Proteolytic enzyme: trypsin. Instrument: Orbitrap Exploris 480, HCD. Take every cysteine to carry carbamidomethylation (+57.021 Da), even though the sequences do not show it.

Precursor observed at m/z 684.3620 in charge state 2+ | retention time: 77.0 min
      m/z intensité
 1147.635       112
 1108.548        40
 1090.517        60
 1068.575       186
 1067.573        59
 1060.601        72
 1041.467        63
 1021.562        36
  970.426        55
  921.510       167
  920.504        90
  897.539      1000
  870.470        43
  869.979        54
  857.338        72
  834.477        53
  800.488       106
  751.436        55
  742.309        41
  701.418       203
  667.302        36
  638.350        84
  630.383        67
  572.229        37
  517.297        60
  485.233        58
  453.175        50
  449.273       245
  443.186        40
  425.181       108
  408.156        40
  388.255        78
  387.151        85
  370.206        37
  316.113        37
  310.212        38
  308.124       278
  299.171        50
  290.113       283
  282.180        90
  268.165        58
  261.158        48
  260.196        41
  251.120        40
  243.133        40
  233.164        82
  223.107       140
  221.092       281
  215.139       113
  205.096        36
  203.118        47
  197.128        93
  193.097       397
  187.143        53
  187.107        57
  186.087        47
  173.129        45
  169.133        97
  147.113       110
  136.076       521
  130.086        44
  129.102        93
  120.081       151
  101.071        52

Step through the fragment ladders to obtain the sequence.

A neutral mass of 1366.709 Da follows from the precursor at m/z 684.3620 with charge 2+.

y series, C-terminal residue first, counted from water plus a proton (19.018):
y1 147.113: +128.095 = K
y2 260.196: +113.083 = L/I
y? 388.255: +128.059 = a gap consistent with Q, or A + G
y? 517.297: +129.042 = E
y? 630.383: +113.086 = L/I
y? 701.418: +71.035 = A
y? 800.488: +99.070 = V
y? 897.539: +97.051 = P
y? 1060.601: +163.062 = Y
y? 1147.635: +87.034 = S
From the last y ion up to MH+: 220.08 = a gap consistent with G + Y

Reading the b ions from the N-terminus, with a proton (1.007) as the start:
b2 221.092: +220.085 = a gap consistent with G + Y
b3 308.124: +87.032 = S
b? 667.302: +359.178 = residues not identified by this step

These singly charged ions give only part of the sequence: [220.085]SYPVALE[128.059]LK. L = Leu or Ile.

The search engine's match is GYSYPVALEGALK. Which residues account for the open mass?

GY weighs 220.085, for the gap of 220.085.
GA weighs 128.059, for the gap of 128.059.
Its calculated mass is 1366.713 Da, and the precursor gives 1366.709.

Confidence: very high
Peak assignments: 147.113 y1, 260.196 y2, 388.255 y4, 517.297 y5, 630.383 y6, 701.418 y7, 800.488 y8, 897.539 y9, 449.273 y9^2+, 1060.601 y10, 1147.635 y11, 221.092 b2, 308.124 b3, 667.302 b6, 129.102 y1-18, 130.086 y1-17, 290.113 b3-18, 453.175 b4-18, 1090.517 b11-18, 193.097 a2, 169.133 internal-PV-28, 197.128 internal-PV, 215.139 internal-LE-28, 243.133 internal-LE, 268.165 internal-PVA, 136.076 immonium Y